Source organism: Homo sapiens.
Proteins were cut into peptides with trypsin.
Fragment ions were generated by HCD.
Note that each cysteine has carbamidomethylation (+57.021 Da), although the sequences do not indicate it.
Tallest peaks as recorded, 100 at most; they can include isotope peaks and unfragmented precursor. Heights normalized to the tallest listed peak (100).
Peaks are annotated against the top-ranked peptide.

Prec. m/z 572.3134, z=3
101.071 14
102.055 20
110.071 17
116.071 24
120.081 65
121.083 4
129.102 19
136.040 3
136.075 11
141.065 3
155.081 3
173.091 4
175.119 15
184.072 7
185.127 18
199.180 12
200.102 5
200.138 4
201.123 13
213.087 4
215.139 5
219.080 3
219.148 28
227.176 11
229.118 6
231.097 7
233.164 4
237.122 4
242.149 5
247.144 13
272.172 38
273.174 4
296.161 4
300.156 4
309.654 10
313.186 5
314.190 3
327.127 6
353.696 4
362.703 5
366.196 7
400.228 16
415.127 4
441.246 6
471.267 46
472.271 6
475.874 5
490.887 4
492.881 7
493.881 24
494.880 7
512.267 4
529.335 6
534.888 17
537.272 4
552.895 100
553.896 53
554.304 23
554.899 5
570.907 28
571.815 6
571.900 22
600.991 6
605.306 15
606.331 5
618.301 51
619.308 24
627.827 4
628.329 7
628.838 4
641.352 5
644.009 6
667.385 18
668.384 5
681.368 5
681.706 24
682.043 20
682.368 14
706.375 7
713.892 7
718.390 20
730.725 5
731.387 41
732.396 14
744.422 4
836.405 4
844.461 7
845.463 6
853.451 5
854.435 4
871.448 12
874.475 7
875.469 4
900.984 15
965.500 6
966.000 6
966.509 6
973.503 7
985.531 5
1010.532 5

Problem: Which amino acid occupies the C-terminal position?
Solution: R, arginine.

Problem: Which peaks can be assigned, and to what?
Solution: y1 175.119; y2 272.172; y3 400.228; y4 471.267; y5 618.301; y5^2+ 309.654; y6 731.387; y6^2+ 366.196; y7 844.461; y8 973.503; b2 200.102; b3 313.186; b4 441.246; b6 641.352; b8 871.448; y5-CH4SO 554.304; y6-CH4SO 667.385; b3-NH3 296.161; b8-H2O 853.451; b8-NH3 854.435; a1 101.071; immonium E 102.055; y2 iso1 273.174; y4 iso1 472.271; y5 iso1 619.308; y6-CH4SO iso1 668.384; y6 iso1 732.396; y7 iso1 845.463

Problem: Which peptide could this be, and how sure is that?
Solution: QALQSLTELLM(ox)AQPR
Conf.: confident, 99%

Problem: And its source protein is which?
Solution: Condensin-2 complex subunit D3 (NCAPD3, P42695), residues 598 to 612.

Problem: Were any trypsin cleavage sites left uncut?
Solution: Count: 0.

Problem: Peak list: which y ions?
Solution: y1, y2, y3, y4, y5, y6, y7 and y8.

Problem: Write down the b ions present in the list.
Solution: b2, b3, b4, b6 and b8.